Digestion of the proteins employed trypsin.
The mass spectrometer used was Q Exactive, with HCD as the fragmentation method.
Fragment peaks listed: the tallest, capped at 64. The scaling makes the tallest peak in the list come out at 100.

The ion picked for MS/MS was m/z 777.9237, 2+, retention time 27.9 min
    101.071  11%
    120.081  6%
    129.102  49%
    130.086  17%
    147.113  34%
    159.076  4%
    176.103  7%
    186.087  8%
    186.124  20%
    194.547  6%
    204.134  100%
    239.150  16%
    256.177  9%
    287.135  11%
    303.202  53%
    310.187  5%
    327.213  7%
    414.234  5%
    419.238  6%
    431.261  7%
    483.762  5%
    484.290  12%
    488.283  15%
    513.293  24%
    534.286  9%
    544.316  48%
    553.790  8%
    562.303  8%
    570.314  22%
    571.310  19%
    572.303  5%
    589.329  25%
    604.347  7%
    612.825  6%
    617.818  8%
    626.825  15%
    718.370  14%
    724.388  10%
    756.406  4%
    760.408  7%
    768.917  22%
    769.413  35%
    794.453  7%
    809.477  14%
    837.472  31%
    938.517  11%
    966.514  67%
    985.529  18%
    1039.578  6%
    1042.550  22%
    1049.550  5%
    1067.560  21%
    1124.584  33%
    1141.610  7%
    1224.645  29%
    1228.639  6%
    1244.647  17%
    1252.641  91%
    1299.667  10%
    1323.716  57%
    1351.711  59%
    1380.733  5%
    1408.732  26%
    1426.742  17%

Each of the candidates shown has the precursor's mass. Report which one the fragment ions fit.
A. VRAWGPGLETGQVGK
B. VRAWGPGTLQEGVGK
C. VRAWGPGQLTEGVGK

A. b and y ions matched: 27 for A, 17 for B and 16 for C.

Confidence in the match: very strong, 99%
Annotation:
101.071 imm. Q
129.102 y1-H2O
130.086 y1-NH3
147.113 y1
159.076 TG internal
186.087 GQ internal
186.124 y2-H2O
204.134 y2
239.150 b2-NH3
256.177 b2
287.135 TGQ internal
303.202 y3
310.187 b3-NH3
327.213 b3
414.234 y4-NH3
419.238 b8^2
431.261 y4
483.762 b9^2
488.283 y5
513.293 b4
534.286 b10^2
553.790 b11-H2O^2
570.314 b5
572.303 y6-NH3
589.329 y6
617.818 b12-H2O^2
626.825 b12^2
718.370 y7
724.388 b7
768.917 p-H2O^2
769.413 p-NH3^2
809.477 a8
837.472 b8
938.517 a9
966.514 b9
985.529 y10
1042.550 y11
1049.550 b10-H2O
1067.560 b10
1124.584 b11
1224.645 a12
1228.639 y12
1252.641 b12
1299.667 y13
1323.716 a13
1351.711 b13
1380.733 a14
1408.732 b14